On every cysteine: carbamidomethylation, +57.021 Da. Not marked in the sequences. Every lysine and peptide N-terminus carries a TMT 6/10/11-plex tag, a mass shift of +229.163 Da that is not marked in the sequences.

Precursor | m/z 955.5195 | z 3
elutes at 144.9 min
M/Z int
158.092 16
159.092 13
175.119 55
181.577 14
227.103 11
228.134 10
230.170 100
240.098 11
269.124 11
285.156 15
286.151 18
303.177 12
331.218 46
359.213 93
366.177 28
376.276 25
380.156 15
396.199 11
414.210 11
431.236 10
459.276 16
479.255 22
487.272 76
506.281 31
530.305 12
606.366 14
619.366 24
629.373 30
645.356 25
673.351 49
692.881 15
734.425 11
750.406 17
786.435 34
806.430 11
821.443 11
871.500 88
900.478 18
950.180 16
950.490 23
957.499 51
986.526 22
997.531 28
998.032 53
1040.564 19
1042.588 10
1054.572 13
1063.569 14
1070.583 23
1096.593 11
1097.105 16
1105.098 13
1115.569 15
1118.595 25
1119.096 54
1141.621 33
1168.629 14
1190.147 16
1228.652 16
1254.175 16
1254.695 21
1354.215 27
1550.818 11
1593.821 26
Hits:
  EQWLNGLALPERLEDLEVVQQR (confidence 0.99)
Chemical formula: C124[13C]4H207N34[15N]O39
Mass error: -1.0 ppm
Cleavages seen: 19 of 21
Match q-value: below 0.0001
From protein: Spectrin beta chain (Sptbn2, Q68FG2)
Residues: 872-893
Taxon: Mus musculus
Stretches of unproven order: P10-E11, L16-E17
Marked peaks: {"y1": 175.119, "y2": 303.177, "y3": 431.236, "y4": 530.305, "y5": 629.373, "y7": 871.500, "y8": 986.526, "y9": 1115.569, "y10": 1228.652, "y11++": 692.881, "b1": 359.213, "b2": 487.272, "b3": 673.351, "b4": 786.435, "b5": 900.478, "b6": 957.499, "b7": 1070.583, "b8": 1141.621, "b9": 1254.695, "b15++": 997.531, "b17++": 1118.595, "y1-NH3": 158.092, "y2-NH3": 286.151, "y3-NH3": 414.210, "y13-NH3": 1593.821, "a1": 331.218, "a2": 459.276, "a3": 645.356, "a7": 1042.588, "int PE": 227.103, "int LN": 228.134, "int LNG": 285.156, "immonium W": 159.092, "intact tag": 230.170, "b15++ iso1": 998.032, "b17++ iso1": 1119.096}
Probably co-isolated: EFIMAELLQTEK, 2+, precursor 955.54. Ions: y1 376.276, b2 506.281, y3 606.366, b3 619.366, y4 734.425, b4 750.406, b5 821.443, b6 950.490, b7 1063.569

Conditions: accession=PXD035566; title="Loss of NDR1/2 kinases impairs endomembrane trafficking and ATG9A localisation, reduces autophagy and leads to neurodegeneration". The sample was prepared from Mus musculus. Conditions of this sample: strain: C57BL/6J background; material: hippocampus; time: postnatal day 20; extract: total proteome (phospho-enrichment flow-through), high-pH reversed-phase fraction; tmt mix: 5 control and 5 Ndr1/2 double knockout hippocampi; fraction: high-pH fraction 4. The protease here was trypsin. MS/MS on Orbitrap Eclipse, fragmentation by HCD.